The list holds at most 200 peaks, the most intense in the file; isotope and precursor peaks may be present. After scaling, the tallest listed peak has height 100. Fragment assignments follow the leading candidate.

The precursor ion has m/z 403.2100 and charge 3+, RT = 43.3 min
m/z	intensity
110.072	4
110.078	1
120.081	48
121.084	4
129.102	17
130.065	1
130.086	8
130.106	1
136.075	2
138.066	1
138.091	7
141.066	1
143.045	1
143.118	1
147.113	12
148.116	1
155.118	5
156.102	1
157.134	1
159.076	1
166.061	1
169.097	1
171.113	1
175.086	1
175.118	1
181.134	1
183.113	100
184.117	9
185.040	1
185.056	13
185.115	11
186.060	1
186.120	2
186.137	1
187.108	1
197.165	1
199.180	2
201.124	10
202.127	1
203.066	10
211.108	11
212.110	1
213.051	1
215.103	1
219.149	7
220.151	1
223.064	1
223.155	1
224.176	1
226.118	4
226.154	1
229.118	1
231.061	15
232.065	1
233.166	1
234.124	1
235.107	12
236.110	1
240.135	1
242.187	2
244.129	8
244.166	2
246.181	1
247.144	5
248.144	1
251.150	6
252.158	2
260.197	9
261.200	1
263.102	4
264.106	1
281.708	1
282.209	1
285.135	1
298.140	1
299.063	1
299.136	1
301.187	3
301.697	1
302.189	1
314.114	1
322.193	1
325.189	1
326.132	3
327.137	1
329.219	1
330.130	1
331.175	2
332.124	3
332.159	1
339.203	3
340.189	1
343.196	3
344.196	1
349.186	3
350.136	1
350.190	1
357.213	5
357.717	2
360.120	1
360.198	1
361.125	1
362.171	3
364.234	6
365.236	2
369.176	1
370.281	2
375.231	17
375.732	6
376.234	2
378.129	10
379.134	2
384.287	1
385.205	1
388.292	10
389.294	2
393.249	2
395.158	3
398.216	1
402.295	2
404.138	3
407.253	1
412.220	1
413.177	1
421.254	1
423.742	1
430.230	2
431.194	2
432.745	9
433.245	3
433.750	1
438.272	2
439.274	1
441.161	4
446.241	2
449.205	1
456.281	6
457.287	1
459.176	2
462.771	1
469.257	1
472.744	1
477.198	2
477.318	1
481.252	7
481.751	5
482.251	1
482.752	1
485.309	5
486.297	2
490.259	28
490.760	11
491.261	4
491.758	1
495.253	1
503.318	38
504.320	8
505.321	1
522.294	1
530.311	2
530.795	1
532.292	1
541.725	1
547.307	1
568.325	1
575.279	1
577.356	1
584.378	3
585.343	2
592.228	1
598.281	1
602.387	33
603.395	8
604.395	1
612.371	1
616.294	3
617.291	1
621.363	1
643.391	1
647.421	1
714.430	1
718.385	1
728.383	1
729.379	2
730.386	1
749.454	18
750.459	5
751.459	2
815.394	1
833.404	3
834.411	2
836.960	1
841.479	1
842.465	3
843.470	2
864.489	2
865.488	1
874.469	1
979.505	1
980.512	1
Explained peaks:
  120.08 F immonium
  121.08 F immonium M+1
  129.10 y1-H2O
  130.09 y1-NH3
  130.11 y1-H2O M+1
  147.11 y1
  148.12 y1 M+1
  186.14 y3-NH3²⁺
  187.11 VD-CO internal
  201.12 a2
  202.13 a2 M+1
  203.07 DN[Deamidated]-CO internal
  211.11 b2-H2O
  212.11 b2-H2O M+1
  215.10 VD internal
  219.15 FV-CO internal
  220.15 FV-CO internal M+1
  229.12 b2
  231.06 DN[Deamidated] internal
  232.07 DN[Deamidated] internal M+1
  235.11 N[Deamidated]F-CO internal
  236.11 N[Deamidated]F-CO internal M+1
  242.19 y2-H2O
  244.13 DK internal
  247.14 FV internal
  260.20 y2
  261.20 y2 M+1
  263.10 N[Deamidated]F internal
  264.11 N[Deamidated]F internal M+1
  301.70 y5²⁺
  326.13 b3-H2O
  327.14 b3-H2O M+1
  330.13 VDN[Deamidated] internal
  343.20 VDK internal
  344.20 VDK internal M+1
  357.21 DKL internal
  360.20 y9³⁺
  362.17 N[Deamidated]FV internal
  370.28 y3-H2O
  375.23 y6²⁺
  375.73 y6²⁺ M+1
  376.23 y6²⁺ M+2
  378.13 DN[Deamidated]F internal
  379.13 DN[Deamidated]F internal M+1
  388.29 y3
  389.29 y3 M+1
  423.74 y7-H2O²⁺
  432.75 y7²⁺
  433.25 y7²⁺ M+1
  433.75 y7²⁺ M+2
  441.16 b4-H2O
  456.28 VDKL internal
  457.29 VDKL internal M+1
  459.18 b4
  477.20 VDN[Deamidated]F internal
  481.25 y8-H2O²⁺
  481.75 y8-H2O²⁺ M+1
  482.25 y8-H2O²⁺ M+2
  482.75 y8-H2O²⁺ M+3
  485.31 y4-H2O
  486.30 y4-NH3
  490.26 y8²⁺
  490.76 y8²⁺ M+1
  491.26 y8²⁺ M+2
  491.76 y8²⁺ M+3
  503.32 y4
  504.32 y4 M+1
  505.32 y4 M+2
  584.38 y5-H2O
  602.39 y5
  603.40 y5 M+1
  604.40 y5 M+2
  749.45 y6
  750.46 y6 M+1
  751.46 y6 M+2
  864.49 y7
  865.49 y7 M+1
  979.51 y8
  980.51 y8 M+1
Peptide call: EVDN[Deamidated]FVDKLK - 0.99
Calculated monoisotopic mass: 1206.6132 Da
Protein match: Coatomer subunit delta (ARCN1, P48444)
Measured neutral mass: 1206.608 Da
Order not fixed by the main ion series: none

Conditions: The sample comes from Homo sapiens. The digestion used trypsin. Tandem mass spectra were obtained by HCD.